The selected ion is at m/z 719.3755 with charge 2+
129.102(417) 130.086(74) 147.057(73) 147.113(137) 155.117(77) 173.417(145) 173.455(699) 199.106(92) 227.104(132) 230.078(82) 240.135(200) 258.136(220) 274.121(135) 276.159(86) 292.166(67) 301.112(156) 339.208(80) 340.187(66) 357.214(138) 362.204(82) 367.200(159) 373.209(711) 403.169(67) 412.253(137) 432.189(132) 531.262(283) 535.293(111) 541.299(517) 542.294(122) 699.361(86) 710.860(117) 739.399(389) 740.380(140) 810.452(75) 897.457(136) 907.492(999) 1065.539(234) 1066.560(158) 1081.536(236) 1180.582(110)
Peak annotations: no ion series assigned
Leading candidate: unidentified

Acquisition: The sample material stems from Fusobacterium nucleatum subsp. nucleatum ATCC 23726. Conditions of this sample: strain: ATCC 23726. Enzyme used for proteolysis: trypsin. The measurements used Orbitrap Fusion as the mass spectrometer and HCD for fragmentation.